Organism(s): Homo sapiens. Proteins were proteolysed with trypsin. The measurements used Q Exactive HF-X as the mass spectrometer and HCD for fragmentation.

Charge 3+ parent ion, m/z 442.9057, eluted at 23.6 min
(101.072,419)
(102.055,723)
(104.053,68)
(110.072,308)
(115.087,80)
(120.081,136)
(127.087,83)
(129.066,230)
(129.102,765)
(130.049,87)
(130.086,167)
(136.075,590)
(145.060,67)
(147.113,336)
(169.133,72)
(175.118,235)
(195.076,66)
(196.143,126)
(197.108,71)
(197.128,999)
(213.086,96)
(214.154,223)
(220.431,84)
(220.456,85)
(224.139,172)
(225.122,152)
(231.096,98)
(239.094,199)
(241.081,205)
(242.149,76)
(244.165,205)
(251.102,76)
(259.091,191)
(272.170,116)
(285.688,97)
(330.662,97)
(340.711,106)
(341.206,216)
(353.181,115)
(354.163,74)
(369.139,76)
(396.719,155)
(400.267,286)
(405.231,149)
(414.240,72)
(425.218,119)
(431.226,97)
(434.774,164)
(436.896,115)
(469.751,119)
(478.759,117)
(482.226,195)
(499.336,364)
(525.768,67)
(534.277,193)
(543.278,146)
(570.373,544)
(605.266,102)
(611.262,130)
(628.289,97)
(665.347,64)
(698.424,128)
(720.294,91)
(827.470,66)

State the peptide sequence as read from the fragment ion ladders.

The precursor has m/z 442.9057 and charge 3+, which gives a neutral mass of 1325.695 Da.

Take water plus a proton (19.018) as the start and read the y series from the C-terminus:
y1 147.113: +128.095 = K
y2 244.165: +97.052 = P
y3 400.267: +156.102 = R
y4 499.336: +99.069 = V
y5 570.373: +71.037 = A
y6 698.424: +128.051 = Q
y7 827.470: +129.046 = E
Last y ion to whole peptide (MH+): 499.23 = residues not identified by this step

Together the steps give {499.23}EQAVRPK, with each open stretch written as its mass.

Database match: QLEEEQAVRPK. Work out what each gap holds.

- QLEE: calculated 499.228, observed 499.23
Total: 1325.694 Da calculated, 1325.695 Da from the precursor.

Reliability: 0.99
Peak assignments: 101.072: a1 | 102.055: imm(E) | 129.102: y1-H2O | 130.086: y1-NH3 | 147.113: y1 | 214.154: a2 | 224.139: b2-H2O | 225.122: b2-NH3 | 231.096: int. EE-CO | 241.081: int. EE-H2O | 242.149: b2 | 244.165: y2 | 259.091: int. EE | 285.688: y5++ | 341.206: y6-NH3++ | 353.181: b3-H2O | 354.163: b3-NH3 | 400.267: y3 | 405.231: y7-H2O++ | 414.240: y7++ | 436.896: prec-H2O+++ | 469.751: y8-H2O++ | 478.759: y8++ | 482.226: b4-H2O | 499.336: y4 | 534.277: y9-H2O++ | 543.278: y9++ | 570.373: y5 | 611.262: b5-H2O | 698.424: y6 | 827.470: y7